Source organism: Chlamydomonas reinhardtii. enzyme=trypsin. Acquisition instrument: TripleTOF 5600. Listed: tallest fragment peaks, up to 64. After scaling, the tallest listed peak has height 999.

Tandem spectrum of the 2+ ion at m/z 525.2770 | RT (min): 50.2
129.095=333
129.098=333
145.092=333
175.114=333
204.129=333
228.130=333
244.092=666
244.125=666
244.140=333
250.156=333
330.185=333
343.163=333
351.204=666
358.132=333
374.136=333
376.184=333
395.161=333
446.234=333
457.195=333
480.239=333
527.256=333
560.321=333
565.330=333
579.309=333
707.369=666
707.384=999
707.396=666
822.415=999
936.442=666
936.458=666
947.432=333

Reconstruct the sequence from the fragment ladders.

The 2+ precursor ion, m/z 525.2770, has neutral mass 1048.539 Da.

y series, read from the C-terminus, beginning at water plus a proton (19.018):
y(n) 351.204: +332.186 = a gap, left open
y(n) 480.239: +129.035 = E
y(n) 579.309: +99.070 = V
y(n) 707.369: +128.060 = Q
y(n) 822.415: +115.046 = D
y(n) 936.442: +114.027 = N
Between the last y ion and the whole peptide (MH+): 113.10 = L/I

Putting the steps together: LNDQVE[gap 332.186]. This is not a full sequence. Leu and Ile weigh the same, so both are written L.

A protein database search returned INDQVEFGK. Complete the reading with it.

332.186 = FGK (calculated 332.185)
Peptide mass: 1048.519 Da (calculated).

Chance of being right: 0.99
Fragment ions:
343.163 b3
351.204 y3
376.184 VEF internal
480.239 y4
579.309 y5
707.369 y6
822.415 y7
936.442 y8